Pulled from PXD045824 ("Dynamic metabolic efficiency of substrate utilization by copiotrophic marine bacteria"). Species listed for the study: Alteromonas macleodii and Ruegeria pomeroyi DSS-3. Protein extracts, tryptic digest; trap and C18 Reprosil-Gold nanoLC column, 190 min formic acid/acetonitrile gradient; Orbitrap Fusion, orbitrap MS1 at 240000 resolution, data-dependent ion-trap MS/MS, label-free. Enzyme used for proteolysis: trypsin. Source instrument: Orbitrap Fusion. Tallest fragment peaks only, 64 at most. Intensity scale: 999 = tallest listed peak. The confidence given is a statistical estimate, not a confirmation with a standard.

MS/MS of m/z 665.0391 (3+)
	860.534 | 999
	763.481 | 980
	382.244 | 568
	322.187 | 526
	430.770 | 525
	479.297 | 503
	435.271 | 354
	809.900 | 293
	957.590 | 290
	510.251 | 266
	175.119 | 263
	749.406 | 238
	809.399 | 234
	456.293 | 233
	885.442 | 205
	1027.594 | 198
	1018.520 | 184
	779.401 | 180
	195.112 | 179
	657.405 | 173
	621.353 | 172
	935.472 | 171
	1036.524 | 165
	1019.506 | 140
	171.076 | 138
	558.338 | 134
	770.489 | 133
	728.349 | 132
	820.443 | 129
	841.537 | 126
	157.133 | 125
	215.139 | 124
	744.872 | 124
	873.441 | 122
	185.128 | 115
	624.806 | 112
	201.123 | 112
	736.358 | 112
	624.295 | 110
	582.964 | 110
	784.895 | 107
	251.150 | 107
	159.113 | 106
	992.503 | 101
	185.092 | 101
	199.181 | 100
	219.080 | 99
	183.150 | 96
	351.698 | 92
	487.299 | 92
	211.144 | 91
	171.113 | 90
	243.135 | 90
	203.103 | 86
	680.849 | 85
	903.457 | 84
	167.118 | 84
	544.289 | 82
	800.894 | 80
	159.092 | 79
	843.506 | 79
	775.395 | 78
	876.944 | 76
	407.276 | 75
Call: ALHLWQADTPPPPLPLAR (high, 99%)
Molecular formula: C94H145N25O23; Source protein: tRNA dimethylallyltransferase (miaA, Q5LSV5); Protein positions: 173-190; Order not fixed by the main ion series: A1-L2, P12-L14, P15-A17
Explained peaks: 860.534 -> y8, 763.481 -> y7, 382.244 -> y7^2+, 322.187 -> b3, 430.770 -> y8^2+, 479.297 -> y9^2+, 435.271 -> b4, 957.590 -> y9, 510.251 -> b9-NH3^2+, 175.119 -> y1, 749.406 -> b6, 456.293 -> y4, 195.112 -> int(PP), 621.353 -> b5, 935.472 -> b8, 1036.524 -> b9, 820.443 -> b7, 157.133 -> a2, 185.128 -> b2, 251.150 -> int(LH), 183.150 -> int(PL-CO), 211.144 -> int(PL), 167.118 -> b2-H2O, 159.092 -> imm(W), 843.506 -> y8-NH3, 407.276 -> a4